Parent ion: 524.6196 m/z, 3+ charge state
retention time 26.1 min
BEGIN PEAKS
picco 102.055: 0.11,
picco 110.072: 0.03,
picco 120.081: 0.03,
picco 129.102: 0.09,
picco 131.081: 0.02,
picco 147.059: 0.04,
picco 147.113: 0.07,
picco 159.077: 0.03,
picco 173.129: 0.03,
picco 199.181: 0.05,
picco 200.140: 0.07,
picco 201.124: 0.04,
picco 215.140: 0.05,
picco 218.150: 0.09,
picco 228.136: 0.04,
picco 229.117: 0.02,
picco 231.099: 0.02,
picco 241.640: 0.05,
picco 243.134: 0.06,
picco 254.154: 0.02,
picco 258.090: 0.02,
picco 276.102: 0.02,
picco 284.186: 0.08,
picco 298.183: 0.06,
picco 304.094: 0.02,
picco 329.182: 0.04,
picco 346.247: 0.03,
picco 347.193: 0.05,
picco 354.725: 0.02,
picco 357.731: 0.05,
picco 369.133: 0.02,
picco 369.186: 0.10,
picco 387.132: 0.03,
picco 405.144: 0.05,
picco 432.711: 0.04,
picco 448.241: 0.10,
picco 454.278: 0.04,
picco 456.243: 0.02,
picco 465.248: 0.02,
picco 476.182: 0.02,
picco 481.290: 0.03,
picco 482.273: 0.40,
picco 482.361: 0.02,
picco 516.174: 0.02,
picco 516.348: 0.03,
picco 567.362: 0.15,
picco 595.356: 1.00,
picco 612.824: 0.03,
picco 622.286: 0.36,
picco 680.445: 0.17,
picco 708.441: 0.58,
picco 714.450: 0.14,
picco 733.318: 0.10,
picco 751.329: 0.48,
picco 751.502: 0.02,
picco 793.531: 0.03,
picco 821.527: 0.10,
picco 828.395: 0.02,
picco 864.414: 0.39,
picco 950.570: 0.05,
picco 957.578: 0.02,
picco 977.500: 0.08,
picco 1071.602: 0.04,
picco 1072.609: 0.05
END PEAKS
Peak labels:
102.055 immonium E
129.102 y1-H2O
147.113 y1
200.140 y2-H2O
201.124 y2-NH3
215.140 internal-LE-CO
218.150 y2
229.117 internal-DI
231.099 internal-TE
241.640 b4^2+
243.134 internal-LE
258.090 internal-C(+71.04)T-H2O
276.102 internal-C(+71.04)T
298.183 b5^2+
304.094 internal-EC(+71.04)
329.182 y3-H2O
347.193 y3
354.725 b6^2+
369.186 b3
387.132 internal-EC(+71.04)T-H2O
405.144 internal-EC(+71.04)T
432.711 y7^2+
448.241 y4
454.278 a4
465.248 b4-NH3
476.182 internal-C(+71.04)TEA
482.273 b4
567.362 a5
595.356 b5
622.286 y5
680.445 a6
708.441 b6
733.318 y6-H2O
751.329 y6
793.531 a7
821.527 b7
864.414 y7
950.570 b8
977.500 y8
Proposed peptide: PRDIIILEC(+71.04)TEAK (prob. 90%)
Modified residues: propionamide on C9
Calculated monoisotopic mass: 1570.8389 Da
Explained intensity: 85%
Bonds covered: 10 of 12
Source protein: Large ribosomal subunit protein bL33 (rpmG, B2ULP6)
Location: 2-14
Species: Akkermansia muciniphila
Neutral mass: 1570.837 Da
Residues the ladder does not order: P1-D3

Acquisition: The sample was taken from Akkermansia muciniphila ATCC BAA-835. Sample details: strain: MucT (ATCC BAA-835); material: cells; medium: basal medium; treatment: vehicle control; time: 21 h. Digestion protease: trypsin. The instrument was Orbitrap Exploris 480, and the fragmentation method was HCD.